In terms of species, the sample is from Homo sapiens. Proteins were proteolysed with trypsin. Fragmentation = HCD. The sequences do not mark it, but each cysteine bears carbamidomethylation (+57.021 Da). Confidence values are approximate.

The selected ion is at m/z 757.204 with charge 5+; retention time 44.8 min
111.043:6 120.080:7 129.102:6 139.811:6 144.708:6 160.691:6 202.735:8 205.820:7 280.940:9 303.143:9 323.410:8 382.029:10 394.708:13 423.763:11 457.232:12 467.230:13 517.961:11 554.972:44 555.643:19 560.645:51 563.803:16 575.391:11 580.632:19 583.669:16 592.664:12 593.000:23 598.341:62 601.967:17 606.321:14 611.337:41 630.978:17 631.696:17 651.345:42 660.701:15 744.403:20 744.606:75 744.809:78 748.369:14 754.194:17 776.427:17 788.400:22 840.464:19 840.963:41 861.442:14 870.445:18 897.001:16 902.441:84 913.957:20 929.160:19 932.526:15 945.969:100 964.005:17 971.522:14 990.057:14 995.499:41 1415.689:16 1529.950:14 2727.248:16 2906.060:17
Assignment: YRHPGHIHKLLAQQLVSPVKWEQTM[Oxidation]HAIYER (90%)
Mods: oxidation on M25
Monoisotopic mass: 3780.9787 Da
Bonds covered: 12 of 30
Source protein: Malonyl-CoA-acyl carrier protein transacylase, mitochondrial (MCAT, Q8IVS2)
Protein's organism: Homo sapiens
Precursor neutral mass: 3780.984 Da
Interpreted peaks: 467.230 y3+, 651.345 y5+, 788.400 y6+, 394.708 y6++, 902.441 y14++, 601.967 y14+++, 945.969 y15++, 630.978 y15+++, 995.499 y16++, 457.232 b3+, 748.369 b6+, 861.442 b7+, 563.803 b9++, 776.427 b13++, 517.961 b13+++, 840.464 b14++, 560.645 b14+++, 897.001 b15++, 598.341 b15+++, 990.057 b17++, 870.445 y14-CH4SO++, 913.957 y15-CH4SO++, 303.143 b2-NH3+, 611.337 b10-H2O++, 744.403 p-CH4SO^5, 744.606 p-CH4SO^5 M+1, 744.809 p-CH4SO^5 M+2